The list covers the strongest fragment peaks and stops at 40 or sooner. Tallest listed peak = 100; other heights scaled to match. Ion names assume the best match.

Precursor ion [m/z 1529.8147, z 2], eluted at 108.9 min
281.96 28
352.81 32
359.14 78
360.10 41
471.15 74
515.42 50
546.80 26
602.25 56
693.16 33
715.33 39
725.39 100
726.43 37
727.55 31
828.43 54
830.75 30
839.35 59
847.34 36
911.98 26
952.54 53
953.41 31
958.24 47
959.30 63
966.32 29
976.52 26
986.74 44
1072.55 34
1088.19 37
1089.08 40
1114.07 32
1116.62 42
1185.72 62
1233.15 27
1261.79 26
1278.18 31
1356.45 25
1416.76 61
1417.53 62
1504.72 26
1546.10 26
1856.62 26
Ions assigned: y3 +PSR at 359.14; y5 +GV at 515.42; y7 +PL at 725.39; y8 +N at 839.35; y9 +L at 952.54; y21++ at 1116.62; y26++ at 1416.76; b7 at 828.43; b9 +PF at 1072.55; b10 +L at 1185.72; y7 isotope at 726.43; y9 isotope at 953.41
Putative peptide: ILPEEDMPFLPDGTPLEIVLNPLGVPSR
Certainty: 0.90
Other candidates: none close
Modified residues: none; Chemical formula: C140H224N32O42S; Calculated monoisotopic mass: 3057.6097 Da; Mass error: +1.7 ppm; Cleavages seen: 9 of 27; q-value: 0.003; Precursor neutral mass: 3057.615 Da; Order taken from the database: P3-M7, P8-F9, P11-V19, P22-L23, G24-V25, P26-R28

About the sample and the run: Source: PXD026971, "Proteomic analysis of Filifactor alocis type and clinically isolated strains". The sample material stems from Filifactor alocis. The proteins underwent trypsin digestion. Instrument: Orbitrap Fusion; fragmentation: HCD. Fragment masses are of low resolution, good to about 0.5 m/z.